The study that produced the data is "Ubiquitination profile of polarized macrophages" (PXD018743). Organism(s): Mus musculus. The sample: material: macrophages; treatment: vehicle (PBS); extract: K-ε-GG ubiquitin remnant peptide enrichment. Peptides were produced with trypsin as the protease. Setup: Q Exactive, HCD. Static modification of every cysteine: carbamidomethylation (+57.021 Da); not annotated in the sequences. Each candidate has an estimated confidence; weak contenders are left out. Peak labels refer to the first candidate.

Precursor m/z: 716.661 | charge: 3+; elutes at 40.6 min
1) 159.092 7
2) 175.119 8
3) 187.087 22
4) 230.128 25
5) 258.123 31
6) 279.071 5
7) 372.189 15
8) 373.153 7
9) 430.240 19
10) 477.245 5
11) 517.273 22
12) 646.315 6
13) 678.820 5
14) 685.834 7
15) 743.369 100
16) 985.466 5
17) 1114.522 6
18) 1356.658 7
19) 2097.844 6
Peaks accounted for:
mz,ion
175.119,y1 +R
430.240,y4 +PSA
517.273,y5 +S
646.315,y6 +E
743.369,y7 +P
372.189,y7²⁺
985.466,y9 +NQ
1114.522,y10 +E
1356.658,y11 +K[+114.0429]
678.820,y11²⁺
258.123,b2 +AW
373.153,b3 +D
230.128,a2
477.245,int SFK[+114.0429]
159.092,immonium W
Sequence: AWDGQSFK[+114.0429]ENQPESPSAR
Estimated probability: 99%
Modifications: a diglycine remnant of ubiquitin on K8
Molecular formula: C91H134N28O33
Theoretical neutral mass: 2146.9668 Da
Share of listed intensity explained: 87%
Cleavages seen: 10 of 17
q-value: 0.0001
Taxon: Mus musculus
Precursor neutral mass: 2146.961 Da
Order not shown by the fragments: A1-W2, G4-F7, N10-Q11, P15-A17